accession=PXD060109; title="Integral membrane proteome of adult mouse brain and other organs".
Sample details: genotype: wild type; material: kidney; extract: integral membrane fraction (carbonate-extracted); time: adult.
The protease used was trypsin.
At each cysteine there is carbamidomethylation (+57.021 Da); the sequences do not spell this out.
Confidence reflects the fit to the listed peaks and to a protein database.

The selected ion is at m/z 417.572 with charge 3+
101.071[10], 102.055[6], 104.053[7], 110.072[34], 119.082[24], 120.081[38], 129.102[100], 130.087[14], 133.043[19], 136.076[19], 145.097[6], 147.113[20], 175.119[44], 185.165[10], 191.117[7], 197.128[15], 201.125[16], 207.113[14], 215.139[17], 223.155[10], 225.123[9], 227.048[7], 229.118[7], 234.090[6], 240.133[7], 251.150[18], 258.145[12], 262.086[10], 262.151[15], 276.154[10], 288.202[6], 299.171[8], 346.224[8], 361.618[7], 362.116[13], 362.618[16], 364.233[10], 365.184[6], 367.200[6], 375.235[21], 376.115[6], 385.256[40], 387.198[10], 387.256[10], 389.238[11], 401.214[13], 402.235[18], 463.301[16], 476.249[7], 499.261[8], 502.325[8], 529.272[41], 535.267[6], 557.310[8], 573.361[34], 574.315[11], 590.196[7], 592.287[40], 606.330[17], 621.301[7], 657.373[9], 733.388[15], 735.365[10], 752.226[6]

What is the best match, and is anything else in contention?
HLLVMKGAPER (99%)

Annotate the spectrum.
- imm(E), 102.055
- imm(M), 104.053
- imm(H), 110.072
- y1, 175.119
- a2, 223.155
- b2, 251.150
- b3-H2O, 346.224
- b3, 364.233
- y3, 401.214
- b4, 463.301
- y5, 529.272
- y6, 657.373

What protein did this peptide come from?
Sodium/potassium-transporting ATPase subunit alpha-1 (Atp1a1, Q8VDN2), residues 503 to 513; it is shared, with other genes numbering 1.

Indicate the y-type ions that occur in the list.
y1, y3, y5 and y6.

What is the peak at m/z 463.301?
The ion b4 accounts for m/z 463.301: the first 4 residues (HLLV), charge 1+.